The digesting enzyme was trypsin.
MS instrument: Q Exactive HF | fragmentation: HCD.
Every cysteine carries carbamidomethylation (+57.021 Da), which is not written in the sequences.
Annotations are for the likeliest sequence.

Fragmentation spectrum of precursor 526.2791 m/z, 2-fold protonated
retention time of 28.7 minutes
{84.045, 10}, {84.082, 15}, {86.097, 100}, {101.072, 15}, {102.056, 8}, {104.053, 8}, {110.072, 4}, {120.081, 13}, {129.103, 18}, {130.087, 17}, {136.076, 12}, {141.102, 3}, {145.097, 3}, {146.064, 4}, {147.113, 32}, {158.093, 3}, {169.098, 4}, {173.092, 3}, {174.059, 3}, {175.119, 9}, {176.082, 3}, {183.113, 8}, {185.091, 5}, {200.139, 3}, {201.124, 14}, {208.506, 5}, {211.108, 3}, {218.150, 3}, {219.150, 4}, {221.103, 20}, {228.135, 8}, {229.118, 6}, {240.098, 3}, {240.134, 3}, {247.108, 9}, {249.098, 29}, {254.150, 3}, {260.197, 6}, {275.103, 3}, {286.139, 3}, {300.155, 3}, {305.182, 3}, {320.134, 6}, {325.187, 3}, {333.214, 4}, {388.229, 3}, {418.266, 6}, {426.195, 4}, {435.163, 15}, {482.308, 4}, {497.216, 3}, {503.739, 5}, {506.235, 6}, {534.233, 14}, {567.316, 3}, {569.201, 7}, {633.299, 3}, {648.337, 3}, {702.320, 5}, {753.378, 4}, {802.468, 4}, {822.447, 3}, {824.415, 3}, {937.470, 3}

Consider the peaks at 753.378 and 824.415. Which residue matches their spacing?
The residue matching the gap of 71.037 is alanine (A), residue mass 71.037.

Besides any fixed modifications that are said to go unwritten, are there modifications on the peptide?
No modifications to list.

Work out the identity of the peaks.
84.082: imm K-NH3
86.097: imm L/I
129.103: y1-H2O
130.087: y1-NH3
136.076: imm Y
147.113: y1
200.139: a2
211.108: b2-NH3
228.135: b2
333.214: y3
567.316: y5
753.378: y7
824.415: y8

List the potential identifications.
INAADYASVK
Chance of being right: 0.99